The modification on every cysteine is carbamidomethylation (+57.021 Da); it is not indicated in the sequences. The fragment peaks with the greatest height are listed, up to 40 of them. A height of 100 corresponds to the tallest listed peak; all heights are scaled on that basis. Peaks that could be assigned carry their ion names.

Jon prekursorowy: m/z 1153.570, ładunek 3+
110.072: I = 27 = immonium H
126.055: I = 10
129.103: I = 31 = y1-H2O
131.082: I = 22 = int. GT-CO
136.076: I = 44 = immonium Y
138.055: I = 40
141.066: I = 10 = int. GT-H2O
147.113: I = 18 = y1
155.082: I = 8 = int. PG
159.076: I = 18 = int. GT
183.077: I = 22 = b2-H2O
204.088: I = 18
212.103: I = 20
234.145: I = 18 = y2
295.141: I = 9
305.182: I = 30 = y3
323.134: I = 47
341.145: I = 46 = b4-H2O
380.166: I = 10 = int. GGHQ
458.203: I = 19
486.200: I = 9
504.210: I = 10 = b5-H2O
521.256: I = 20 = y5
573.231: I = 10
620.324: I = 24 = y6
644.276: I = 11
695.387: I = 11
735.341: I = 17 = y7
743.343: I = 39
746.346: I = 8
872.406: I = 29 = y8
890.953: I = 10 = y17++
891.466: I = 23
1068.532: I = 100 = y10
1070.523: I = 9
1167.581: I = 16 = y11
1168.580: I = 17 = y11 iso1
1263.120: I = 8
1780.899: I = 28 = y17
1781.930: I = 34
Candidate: EAGTYSLN[Deamidated]VTYGGHQVPGSPFKVPVHDVTDASK 0.35 or EAGTYSLNVTYGGHQVPGSPFKVPVHDVTDASK at M+1 0.30 or EAGTYSLNVTYGGHQ[Deamidated]VPGSPFKVPVHDVTDASK 0.20
Protein match: Filamin-A (FLNA, P21333) | Protein's organism: Homo sapiens

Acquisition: Organism: Homo sapiens. Experimental condition: material: peripheral blood mononuclear cells; treatment: untreated control; extract: cytoplasmic proteins; method: LC-MS/MS, Q Exactive. The technique used to fragment the peptides was HCD.